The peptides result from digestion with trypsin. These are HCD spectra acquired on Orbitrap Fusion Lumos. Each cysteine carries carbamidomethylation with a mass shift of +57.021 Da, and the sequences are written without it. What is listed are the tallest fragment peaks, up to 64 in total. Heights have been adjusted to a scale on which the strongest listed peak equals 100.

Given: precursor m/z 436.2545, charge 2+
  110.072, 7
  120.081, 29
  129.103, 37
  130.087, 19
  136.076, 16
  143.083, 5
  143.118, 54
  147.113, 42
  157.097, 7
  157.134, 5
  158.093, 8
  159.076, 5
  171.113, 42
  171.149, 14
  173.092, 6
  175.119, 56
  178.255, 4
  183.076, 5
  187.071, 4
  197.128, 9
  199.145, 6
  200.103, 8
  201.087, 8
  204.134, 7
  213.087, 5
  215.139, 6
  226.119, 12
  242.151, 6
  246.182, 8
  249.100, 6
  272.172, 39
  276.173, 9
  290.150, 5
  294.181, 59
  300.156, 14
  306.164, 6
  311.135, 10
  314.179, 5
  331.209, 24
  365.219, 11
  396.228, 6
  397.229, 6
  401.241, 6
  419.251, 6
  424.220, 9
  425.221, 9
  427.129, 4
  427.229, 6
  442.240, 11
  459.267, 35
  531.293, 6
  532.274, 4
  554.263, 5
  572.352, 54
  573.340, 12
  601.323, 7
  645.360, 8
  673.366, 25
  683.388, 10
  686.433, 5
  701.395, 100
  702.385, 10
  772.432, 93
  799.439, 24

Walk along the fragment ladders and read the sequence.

The neutral mass is 870.494 Da for the 2+ precursor at m/z 436.2545.

Starting from water plus a proton (19.018), the y series reads from the C-terminus:
y1 175.119: +156.101 = R
y? 331.209: +156.090 = possibly R, or G + V (order not shown)
y? 459.267: +128.058 = Q
y? 572.352: +113.085 = L/I
y? 701.395: +129.043 = E
y? 772.432: +71.037 = A
Mass difference, last y ion to MH+: 99.07 = V

From the N-terminus, the b series, with one proton (1.007) as its origin:
b2 171.113: +170.106 = possibly A + V, or G + L/I (order not shown)
b3 300.156: +129.043 = E

Result: VAELQ[156.090 Da]R, incomplete where a mass is shown. L is written for L/I.

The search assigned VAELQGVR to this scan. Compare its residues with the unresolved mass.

156.090 Da is GV, whose residues add up to 156.090.
Total: 870.492 Da calculated, 870.494 Da from the precursor.

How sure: 99%
Assigned peaks: internal-GV-28 129.10, a2 143.12, internal-GV 157.10, y1-17 158.09, b2 171.11, internal-AE-28 173.09, y1 175.12, internal-AE-18 183.08, internal-AE 201.09, internal-LQ 242.15, b3 300.16, y3-17 314.18, y3 331.21, y4-17 442.24, y4 459.27, y5 572.35, y6-18 683.39, y6 701.40, y7 772.43